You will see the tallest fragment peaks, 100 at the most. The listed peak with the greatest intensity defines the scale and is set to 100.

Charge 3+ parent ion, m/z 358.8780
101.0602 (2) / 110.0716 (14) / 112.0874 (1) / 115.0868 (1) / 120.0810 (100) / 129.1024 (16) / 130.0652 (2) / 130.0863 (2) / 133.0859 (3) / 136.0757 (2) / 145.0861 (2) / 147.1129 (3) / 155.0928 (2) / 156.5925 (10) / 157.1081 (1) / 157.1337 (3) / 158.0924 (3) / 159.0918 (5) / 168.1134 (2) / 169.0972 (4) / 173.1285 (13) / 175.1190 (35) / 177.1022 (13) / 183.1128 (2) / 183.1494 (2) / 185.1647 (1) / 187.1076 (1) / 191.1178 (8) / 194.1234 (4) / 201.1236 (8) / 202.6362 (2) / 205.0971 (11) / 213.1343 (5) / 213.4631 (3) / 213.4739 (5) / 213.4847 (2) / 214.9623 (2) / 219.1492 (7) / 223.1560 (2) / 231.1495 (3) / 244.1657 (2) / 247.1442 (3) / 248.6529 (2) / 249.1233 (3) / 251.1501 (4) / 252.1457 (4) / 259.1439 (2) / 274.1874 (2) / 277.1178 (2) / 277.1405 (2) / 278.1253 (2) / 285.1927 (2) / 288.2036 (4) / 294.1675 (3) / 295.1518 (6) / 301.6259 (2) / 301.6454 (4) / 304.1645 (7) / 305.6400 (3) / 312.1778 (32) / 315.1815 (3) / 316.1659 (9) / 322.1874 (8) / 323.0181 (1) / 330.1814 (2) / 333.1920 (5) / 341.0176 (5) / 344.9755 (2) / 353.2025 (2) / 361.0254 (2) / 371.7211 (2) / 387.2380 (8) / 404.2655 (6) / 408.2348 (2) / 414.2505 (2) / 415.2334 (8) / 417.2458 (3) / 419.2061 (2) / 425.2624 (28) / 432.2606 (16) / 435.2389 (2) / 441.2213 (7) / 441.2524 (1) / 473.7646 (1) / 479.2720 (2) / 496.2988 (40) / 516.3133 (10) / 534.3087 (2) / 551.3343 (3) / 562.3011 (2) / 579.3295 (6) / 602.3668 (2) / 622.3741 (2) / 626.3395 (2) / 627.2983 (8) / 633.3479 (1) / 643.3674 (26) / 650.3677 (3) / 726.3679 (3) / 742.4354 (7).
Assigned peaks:
y1 +R	175.1190
y2 +H	312.1778
y2++	156.5925
y3 +L	425.2624
y3++	213.1343
y4 +A	496.2988
y4++	248.6529
y5 +F	643.3674
y5++	322.1874
y6 +V	742.4354
y6++	371.7211
y8++ +GF	473.7646
b3 +KGF	333.1920
b4 +V	432.2606
b5 +F	579.3295
b6 +A	650.3677
y1-H2O	157.1081
y1-NH3	158.0924
y2-H2O	294.1675
y2-NH3	295.1518
y3-NH3	408.2348
y4-NH3	479.2720
y5-NH3	626.3395
b2-H2O	168.1134
b2-NH3	169.0972
b3-H2O	315.1815
b3-NH3	316.1659
b4-H2O	414.2505
b4-NH3	415.2334
b5-NH3	562.3011
a4	404.2655
a5	551.3343
a6	622.3741
precursor-NH3+++	353.2025
internal GF-CO	177.1022
internal GF	205.0971
internal FV-CO	219.1492
internal LH-CO	223.1560
internal FV	247.1442
internal LH	251.1501
internal GFV	304.1645
imm(H)	110.0716
imm(R-NH3)	112.0874
imm(F)	120.0810
Peptide matches:
1) KGFVFALHR - confident, 99%
Chemical formula: C52H79N15O10 | Calculated mass: 1073.6134 Da | Intensity explained: 70% | Protein match: Fetuin-B (fetub.L, A0A1L8GA27) | Organism: Xenopus laevis

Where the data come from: The sample analysed here came from Xenopus laevis. For digestion, trypsin was used. Precursors were fragmented using HCD; instrument: Q Exactive HF-X.